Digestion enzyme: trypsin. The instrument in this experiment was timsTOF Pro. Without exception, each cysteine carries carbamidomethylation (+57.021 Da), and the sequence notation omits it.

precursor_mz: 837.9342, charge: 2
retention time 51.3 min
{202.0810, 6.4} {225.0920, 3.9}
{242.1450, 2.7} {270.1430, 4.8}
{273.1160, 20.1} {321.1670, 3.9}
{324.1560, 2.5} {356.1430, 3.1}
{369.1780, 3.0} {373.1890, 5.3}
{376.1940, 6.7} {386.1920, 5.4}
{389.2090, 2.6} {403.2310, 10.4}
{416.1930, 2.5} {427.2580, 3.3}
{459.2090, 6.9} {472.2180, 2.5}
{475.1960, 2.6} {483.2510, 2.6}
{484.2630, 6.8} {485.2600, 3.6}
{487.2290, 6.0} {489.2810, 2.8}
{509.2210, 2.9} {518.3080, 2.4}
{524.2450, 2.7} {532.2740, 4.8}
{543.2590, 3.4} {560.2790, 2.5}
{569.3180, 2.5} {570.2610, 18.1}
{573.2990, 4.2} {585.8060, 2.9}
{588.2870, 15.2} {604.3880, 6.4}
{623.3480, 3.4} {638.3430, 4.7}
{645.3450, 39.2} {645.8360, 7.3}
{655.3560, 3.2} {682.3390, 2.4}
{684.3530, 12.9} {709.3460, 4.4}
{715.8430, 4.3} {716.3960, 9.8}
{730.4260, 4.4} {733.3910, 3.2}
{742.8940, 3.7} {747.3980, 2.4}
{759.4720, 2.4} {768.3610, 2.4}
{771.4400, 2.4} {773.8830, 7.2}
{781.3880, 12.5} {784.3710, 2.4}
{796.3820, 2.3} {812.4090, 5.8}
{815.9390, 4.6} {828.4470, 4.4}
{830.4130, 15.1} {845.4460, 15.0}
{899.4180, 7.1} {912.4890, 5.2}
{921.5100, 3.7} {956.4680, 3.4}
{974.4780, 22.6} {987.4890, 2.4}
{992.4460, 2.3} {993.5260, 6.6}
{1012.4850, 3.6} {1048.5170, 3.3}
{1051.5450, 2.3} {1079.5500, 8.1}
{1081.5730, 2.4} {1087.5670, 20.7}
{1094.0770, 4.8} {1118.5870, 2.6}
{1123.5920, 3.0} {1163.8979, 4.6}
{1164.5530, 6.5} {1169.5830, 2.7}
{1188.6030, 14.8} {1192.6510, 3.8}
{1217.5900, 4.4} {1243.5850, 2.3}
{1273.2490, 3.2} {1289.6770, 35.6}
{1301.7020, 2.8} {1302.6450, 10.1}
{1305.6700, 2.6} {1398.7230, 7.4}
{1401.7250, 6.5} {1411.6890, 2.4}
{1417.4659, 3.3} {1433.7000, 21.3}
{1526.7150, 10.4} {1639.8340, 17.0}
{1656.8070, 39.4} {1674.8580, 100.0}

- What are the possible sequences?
  IQMNTIEEAIEDIR
Probability: 90%
Runners-up: -

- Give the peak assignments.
  373.1890 [b3] | 403.2310 [y3] | 475.1960 [internal-QMNT] | 487.2290 [b4] | 532.2740 [y4] | 570.2610 [b5-H2O] | 585.8060 [y10-H2O 2+] | 588.2870 [b5] | 645.3450 [y5] | 716.3960 [y6] | 781.3880 [y13 2+] | 812.4090 [b7-H2O] | 830.4130 [b7] | 845.4460 [y7] | 956.4680 [y8-H2O] | 974.4780 [y8] | 1012.4850 [b9-H2O] | 1087.5670 [y9] | 1188.6030 [y10] | 1302.6450 [y11] | 1433.7000 [y12]

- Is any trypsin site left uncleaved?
  Zero missed sites.

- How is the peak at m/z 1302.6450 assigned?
  At m/z 1302.6450: y11, corresponding to the last 11 residues (NTIEEAIEDIR), charge 1+.

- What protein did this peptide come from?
  3,4-dihydroxy-2-butanone 4-phosphate synthase (ribB, A5FI32), residues 5 to 18.

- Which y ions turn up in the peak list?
  y3, y4, y5, y6, y7, y8, y9, y10, y11, y12 and y13.